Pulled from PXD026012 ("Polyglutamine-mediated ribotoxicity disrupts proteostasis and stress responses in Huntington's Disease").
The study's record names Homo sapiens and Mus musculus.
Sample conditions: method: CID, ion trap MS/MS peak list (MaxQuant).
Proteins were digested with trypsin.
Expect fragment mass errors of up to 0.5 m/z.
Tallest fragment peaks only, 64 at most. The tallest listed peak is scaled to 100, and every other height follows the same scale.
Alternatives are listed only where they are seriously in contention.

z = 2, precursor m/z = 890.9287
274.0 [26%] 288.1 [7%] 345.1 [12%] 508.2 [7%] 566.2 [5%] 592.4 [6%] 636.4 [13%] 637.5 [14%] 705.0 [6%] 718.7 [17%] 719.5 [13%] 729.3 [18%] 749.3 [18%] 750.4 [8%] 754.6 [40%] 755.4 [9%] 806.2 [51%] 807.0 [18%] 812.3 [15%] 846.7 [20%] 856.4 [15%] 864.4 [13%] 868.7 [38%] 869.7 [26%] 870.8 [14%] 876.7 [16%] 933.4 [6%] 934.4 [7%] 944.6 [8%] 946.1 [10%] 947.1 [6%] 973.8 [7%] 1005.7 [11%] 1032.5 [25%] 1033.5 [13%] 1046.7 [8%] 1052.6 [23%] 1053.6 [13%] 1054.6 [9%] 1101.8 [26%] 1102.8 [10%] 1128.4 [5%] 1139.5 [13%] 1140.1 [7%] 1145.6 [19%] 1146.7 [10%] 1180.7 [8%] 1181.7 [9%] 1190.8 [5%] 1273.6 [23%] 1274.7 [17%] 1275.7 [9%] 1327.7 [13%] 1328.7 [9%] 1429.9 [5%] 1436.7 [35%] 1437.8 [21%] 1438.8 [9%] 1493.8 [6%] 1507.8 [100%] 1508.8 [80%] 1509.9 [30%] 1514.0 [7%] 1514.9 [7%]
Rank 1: (+43.01)-ENDFDRLVLQYAPSA (uncertain, 60%)
Peak annotations:
274.0: y3
345.1: y4
508.2: y5
636.4: y6
637.5: b10++
749.3: y7
750.4: y7 13C
754.6: b12++
846.7: b14++
933.4: b7
944.6: y9-NH3
1032.5: b8
1033.5: b8 13C
1128.4: b9-NH3
1145.6: b9
1146.7: b9 13C
1273.6: b10
1274.7: b10 13C
1436.7: b11
1437.8: b11 13C
1507.8: b12
1508.8: b12 13C